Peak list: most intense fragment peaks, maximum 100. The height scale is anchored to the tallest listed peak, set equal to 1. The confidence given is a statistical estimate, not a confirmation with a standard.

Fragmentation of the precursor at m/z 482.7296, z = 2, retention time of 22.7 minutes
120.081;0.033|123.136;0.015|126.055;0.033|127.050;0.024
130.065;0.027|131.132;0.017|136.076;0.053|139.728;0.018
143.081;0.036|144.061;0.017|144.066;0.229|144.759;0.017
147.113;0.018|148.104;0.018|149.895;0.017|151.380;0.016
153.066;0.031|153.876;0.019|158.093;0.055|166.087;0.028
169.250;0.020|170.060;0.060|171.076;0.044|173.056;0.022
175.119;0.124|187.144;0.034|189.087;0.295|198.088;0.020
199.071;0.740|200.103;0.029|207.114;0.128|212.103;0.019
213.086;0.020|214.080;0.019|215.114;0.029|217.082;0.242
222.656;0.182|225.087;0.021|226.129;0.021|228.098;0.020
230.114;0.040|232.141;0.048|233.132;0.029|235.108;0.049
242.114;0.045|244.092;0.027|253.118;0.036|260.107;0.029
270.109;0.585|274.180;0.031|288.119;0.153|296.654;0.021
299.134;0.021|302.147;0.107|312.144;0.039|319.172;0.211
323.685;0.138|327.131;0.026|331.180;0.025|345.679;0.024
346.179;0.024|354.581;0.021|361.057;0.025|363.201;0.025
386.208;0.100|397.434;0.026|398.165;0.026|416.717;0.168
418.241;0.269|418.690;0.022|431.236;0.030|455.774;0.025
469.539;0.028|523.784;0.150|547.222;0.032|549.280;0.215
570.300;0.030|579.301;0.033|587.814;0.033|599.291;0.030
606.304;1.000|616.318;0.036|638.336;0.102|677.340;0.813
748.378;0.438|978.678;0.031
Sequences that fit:
1) DTAAGMVSGR, probability 0.99
Modified residues: none; Formula: C37H65N13O15S; Theoretical neutral mass: 963.4444 Da; Species: Candidatus Thiodictyon; Precursor neutral mass: 963.445 Da
Assignments: 175.119 = y1+, 232.141 = y2+, 319.172 = y3+, 418.241 = y4+, 549.280 = y5+, 606.304 = y6+, 677.340 = y7+, 748.378 = y8+, 217.082 = b2+, 288.119 = b3+, 547.222 = b6+, 158.093 = y1-NH3+, 215.114 = y2-NH3+, 302.147 = y3-NH3+, 199.071 = b2-H2O+, 270.109 = b3-H2O+, 398.165 = b5-H2O+, 189.087 = a2+, 143.081 = internal AA, 200.103 = internal AAG, 260.107 = internal AGM

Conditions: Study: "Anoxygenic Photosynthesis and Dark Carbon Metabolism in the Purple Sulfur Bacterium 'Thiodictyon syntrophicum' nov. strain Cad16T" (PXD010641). The sample was prepared from Candidatus Thiodictyon syntrophicum str. Cad16. Enzymatic digestion was performed using trypsin. Note that the data were acquired on Q Exactive with HCD fragmentation.